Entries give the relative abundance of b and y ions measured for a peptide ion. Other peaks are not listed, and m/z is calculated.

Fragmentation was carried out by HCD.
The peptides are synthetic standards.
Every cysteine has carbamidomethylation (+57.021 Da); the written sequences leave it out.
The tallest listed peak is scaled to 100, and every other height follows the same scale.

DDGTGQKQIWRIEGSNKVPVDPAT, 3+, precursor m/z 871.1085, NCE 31
120.066 [3] [y1] 191.103 [7] [y2] 231.061 [5] [b2]
288.083 [5] [b3] 288.155 [100] [y3] 389.130 [7] [b4]
403.182 [25] [y4] 574.210 [5] [b6] 599.304 [53] [y6]
643.318 [5] [b11^2] 698.372 [3] [y7] 699.860 [3] [b12^2]
741.899 [3] [y14^2] 764.381 [8] [b13^2] 792.892 [2] [b14^2]
830.364 [7] [b8] 834.939 [3] [y15^2] 836.408 [3] [b15^2]
891.481 [3] [y16^2] 893.429 [10] [b16^2] 940.510 [7] [y9]
943.448 [7] [b9] 955.510 [7] [y17^2] 957.477 [47] [b17^2]
1007.011 [80] [b18^2] 1019.558 [7] [y18^2] 1055.537 [7] [b19^2]
1084.563 [3] [y11] 1105.072 [17] [b20^2] 1112.098 [3] [y20^2]
1162.585 [48] [b21^2] 1285.628 [2] [b11]

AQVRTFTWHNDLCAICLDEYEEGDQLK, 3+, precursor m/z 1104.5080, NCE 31
147.113 [9] [y1] 200.103 [7] [b2] 260.197 [10] [y2]
388.255 [13] [y3] 455.272 [6] [b4] 503.282 [6] [y4]
556.320 [1] [b5] 560.304 [24] [y5] 564.291 [16] [b9^2]
621.312 [21] [b10^2] 669.807 [1] [y11^2] 678.826 [100] [b11^2]
689.346 [19] [y6] 703.389 [9] [b6] 735.368 [46] [b12^2]
804.436 [18] [b7] 815.383 [47] [b13^2] 818.389 [14] [y7]
850.902 [61] [b14^2] 907.444 [37] [b15^2] 981.452 [18] [y8]
987.459 [14] [b16^2] 990.516 [36] [b8] 1044.001 [6] [b17^2]
1101.515 [10] [b18^2] 1110.495 [18] [y9] 1127.574 [19] [b9]
1161.504 [6] [y19^2] 1166.036 [8] [b19^2] 1225.522 [28] [y10]
1241.617 [4] [b10] 1338.606 [17] [y11] 1356.644 [9] [b11]
1462.634 [2] [b24^2] 1469.728 [4] [b12] 1498.637 [35] [y12]
1611.721 [9] [y13] 1682.758 [6] [y14] 1842.788 [4] [y15]

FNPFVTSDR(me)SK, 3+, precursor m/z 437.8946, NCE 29
147.113 [2] [y1] 202.634 [1] [y3^2] 262.119 [35] [b2]
354.188 [14] [y6^2] 359.171 [2] [b3] 403.722 [19] [y7^2]
404.262 [7] [y3] 477.256 [32] [y8^2] 519.289 [7] [y4]
525.783 [100] [y9^2] 582.804 [8] [y10^2] 606.321 [28] [y5]
707.368 [89] [y6] 806.437 [75] [y7] 953.505 [31] [y8]

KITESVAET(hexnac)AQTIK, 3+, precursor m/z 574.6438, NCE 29
147.113 [44] [y1] 242.186 [32] [b2] 260.197 [23] [y2]
343.234 [14] [b3] 361.245 [35] [y3] 472.277 [37] [b4]
489.303 [37] [y4] 559.309 [40] [b5] 560.340 [58] [y5]
658.377 [100] [b6] 729.414 [67] [b7] 858.457 [63] [b8]

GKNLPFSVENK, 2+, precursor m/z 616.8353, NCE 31
147.113 [14] [y1] 186.124 [38] [b2] 261.156 [13] [y2]
300.167 [19] [b3] 390.198 [8] [y3] 410.714 [3] [y7^2]
413.251 [28] [b4] 489.267 [3] [y4] 510.303 [2] [b5]
576.299 [10] [y5] 657.372 [2] [b6] 723.367 [6] [y6]
744.404 [2] [b7] 820.420 [100] [y7] 843.472 [2] [b8]
933.504 [15] [y8] 972.515 [4] [b9] 1047.547 [20] [y9]
1086.558 [2] [b10]

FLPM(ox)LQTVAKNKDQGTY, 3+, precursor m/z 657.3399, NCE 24
182.081 [1] [y1] 261.160 [16] [b2] 733.386 [3] [y13^2]
806.904 [3] [y14^2] 855.430 [100] [y15^2]

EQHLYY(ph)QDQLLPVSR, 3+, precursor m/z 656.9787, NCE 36
175.119 [21] [y1] 229.640 [16] [y4^2] 262.151 [6] [y2]
361.219 [4] [y3] 395.167 [12] [b3] 458.272 [100] [y4]
508.251 [12] [b4] 571.356 [35] [y5] 671.315 [14] [b5]
684.440 [23] [y6] 812.499 [6] [y7] 914.344 [13] [b6]
927.526 [4] [y8] 1157.430 [4] [b8] 1285.489 [4] [b9]

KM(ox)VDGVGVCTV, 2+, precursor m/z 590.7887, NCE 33
118.086 [12] [y1] 219.134 [66] [y2] 276.138 [6] [b2]
323.665 [1] [b6^2] 352.176 [9] [b7^2] 375.206 [9] [b3]
379.165 [33] [y3] 401.710 [3] [b8^2] 478.233 [3] [y4]
490.233 [16] [b4] 535.254 [2] [y5] 547.254 [12] [b5]
646.323 [47] [b6] 703.344 [100] [b7] 802.413 [79] [b8]
962.443 [20] [b9] 1063.491 [3] [b10]

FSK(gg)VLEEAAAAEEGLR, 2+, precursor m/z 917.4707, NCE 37
175.119 [18] [y1] 235.108 [4] [b2] 345.224 [23] [y3]
474.267 [18] [y4] 477.246 [21] [b3] 576.314 [6] [b4]
603.310 [7] [y5] 674.347 [13] [y6] 689.398 [3] [b5]
745.384 [22] [y7] 816.421 [29] [y8] 887.458 [43] [y9]
1016.501 [42] [y10] 1145.543 [59] [y11] 1258.627 [100] [y12]
1357.696 [43] [y13]

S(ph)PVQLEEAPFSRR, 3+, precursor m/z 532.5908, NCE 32
175.119 [7] [y1] 331.690 [3] [y5^2] 364.127 [3] [b3]
367.209 [14] [y6^2] 431.730 [6] [y7^2] 496.251 [10] [y8^2]
552.793 [25] [y9^2] 616.823 [100] [y10^2] 662.373 [2] [y5]
666.357 [25] [y11^2] 714.883 [7] [y12^2] 733.410 [2] [y6]
862.453 [1] [y7]

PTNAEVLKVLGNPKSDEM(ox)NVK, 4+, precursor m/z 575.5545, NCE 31
147.113 [56] [y1] 199.108 [37] [b2] 246.181 [15] [y2]
313.151 [15] [b3] 360.224 [7] [y3] 384.188 [22] [b4]
476.777 [19] [b9^2] 507.260 [7] [y4] 513.230 [48] [b5]
525.612 [19] [y14^3] 532.258 [41] [y9^2] 533.319 [7] [b10^2]
555.305 [22] [b16^3] 563.306 [11] [y15^3] 589.280 [7] [y10^2]
596.329 [15] [y16^3] 598.320 [7] [b17^3] 612.299 [48] [b6]
617.790 [30] [y11^2] 636.302 [15] [y5] 639.343 [7] [y17^3]
647.331 [11] [b18^3] 663.022 [15] [y18^3] 667.377 [7] [b13^2]
674.332 [56] [y12^2] 685.346 [7] [b19^3] 701.037 [48] [y19^3]
723.867 [74] [y13^2] 725.383 [22] [b7] 734.719 [100] [y20^3]
751.329 [11] [y6] 787.914 [44] [y14^2] 838.361 [67] [y7]
844.456 [26] [y15^2] 853.478 [7] [b8] 893.990 [11] [y16^2]
958.512 [11] [y17^2] 994.030 [7] [y18^2] 1063.509 [7] [y9]
1234.573 [4] [y11]

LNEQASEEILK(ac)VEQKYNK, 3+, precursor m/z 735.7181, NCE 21
147.113 [1] [y1] 228.134 [39] [b2] 261.156 [2] [y2]
357.177 [19] [b3] 485.235 [7] [b4] 556.273 [6] [b5]
596.340 [1] [y9^2] 652.882 [2] [y10^2] 680.373 [1] [y5]
717.404 [7] [y11^2] 781.925 [8] [y12^2] 809.415 [2] [y6]
825.441 [46] [y13^2] 860.959 [72] [y14^2] 908.484 [3] [y7]
924.989 [47] [y15^2] 989.510 [100] [y16^2] 1030.021 [2] [b17^2]
1046.531 [27] [y17^2] 1078.589 [1] [y8]

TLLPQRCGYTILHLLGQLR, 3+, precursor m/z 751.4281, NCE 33
175.119 [26] [y1] 215.139 [49] [b2] 328.223 [11] [b3]
418.759 [27] [y7^2] 473.283 [24] [y4] 475.301 [9] [y8^2]
545.279 [11] [b9^2] 586.367 [60] [y5] 595.803 [14] [b10^2]
699.451 [55] [y6] 777.417 [32] [b13^2] 833.958 [17] [b14^2]
836.510 [76] [y7] 926.488 [7] [b8] 949.594 [23] [y8]
963.031 [100] [y16^2] 1019.573 [35] [y17^2] 1089.551 [10] [b9]
1190.599 [16] [b10] 1303.683 [18] [b11] 1416.767 [32] [b12]